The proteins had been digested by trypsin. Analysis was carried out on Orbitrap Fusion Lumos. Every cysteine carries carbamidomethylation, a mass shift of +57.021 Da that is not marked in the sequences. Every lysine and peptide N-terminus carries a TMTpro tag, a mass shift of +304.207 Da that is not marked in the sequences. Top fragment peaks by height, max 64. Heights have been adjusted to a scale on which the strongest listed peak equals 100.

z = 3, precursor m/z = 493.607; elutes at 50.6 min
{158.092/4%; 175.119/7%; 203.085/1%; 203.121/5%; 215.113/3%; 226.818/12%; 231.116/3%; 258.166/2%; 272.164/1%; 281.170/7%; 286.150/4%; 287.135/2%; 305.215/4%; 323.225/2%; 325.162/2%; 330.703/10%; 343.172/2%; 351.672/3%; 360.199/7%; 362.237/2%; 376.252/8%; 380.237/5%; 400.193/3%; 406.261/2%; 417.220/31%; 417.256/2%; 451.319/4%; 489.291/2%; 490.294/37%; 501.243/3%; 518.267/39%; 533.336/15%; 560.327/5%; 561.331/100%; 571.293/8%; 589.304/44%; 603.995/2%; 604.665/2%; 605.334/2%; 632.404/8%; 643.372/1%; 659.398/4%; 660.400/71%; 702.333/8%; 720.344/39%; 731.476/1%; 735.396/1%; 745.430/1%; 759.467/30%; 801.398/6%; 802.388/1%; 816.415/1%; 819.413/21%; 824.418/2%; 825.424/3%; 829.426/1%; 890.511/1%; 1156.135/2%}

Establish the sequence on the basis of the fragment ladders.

For the precursor at m/z 493.607 in charge state 3+, the neutral mass is 1477.799 Da.

y series read C-terminus first; origin at water plus a proton (19.018):
y1 175.119: +156.101 = R
y ion 360.199: +185.080 = a gap that fits A + N, or G + Q (order open)
y ion 417.220: +57.021 = G
y ion 518.267: +101.047 = T
y ion 589.304: +71.037 = A
y ion 720.344: +131.040 = M
y ion 819.413: +99.069 = V
Taking the last y ion from MH+ leaves 659.39 = a gap of unknown composition

Here is the b series, read from the N-terminus and starting from a proton (1.007):
b1 376.252: +375.245 = A with the terminal +304.21
b2 490.294: +114.042 = N
b3 561.331: +71.037 = A
b4 660.400: +99.069 = V
b5 759.467: +99.067 = V
b6 890.511: +131.044 = M

The steps fix ANAVVMATG<185.080>R, where a mass stands for residues that they leave open.

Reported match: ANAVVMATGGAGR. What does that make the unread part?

185.080: GAG, 185.080 by calculation
Calculated mass 1477.800 Da; observed 1477.799 Da.

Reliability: 99%
Assignments:
- y1-NH3+, 158.092
- y1+, 175.119
- internal MA, 203.085
- internal VM-CO, 203.121
- y2-NH3+, 215.113
- internal VM, 231.116
- y3-NH3+, 286.150
- internal ATGG, 287.135
- whole tag, 305.215
- y4-NH3+, 343.172
- y8-H2O++, 351.672
- y4+, 360.199
- b1+, 376.252
- y5-NH3+, 400.193
- y5+, 417.220
- b2+, 490.294
- y6-NH3+, 501.243
- y6+, 518.267
- a3+, 533.336
- b3+, 561.331
- y7-H2O+, 571.293
- y7+, 589.304
- a4+, 632.404
- b4-NH3+, 643.372
- b4+, 660.400
- y8-H2O+, 702.333
- y8+, 720.344
- a5+, 731.476
- b5+, 759.467
- y9-H2O+, 801.398
- y9-NH3+, 802.388
- y9+, 819.413
- b6+, 890.511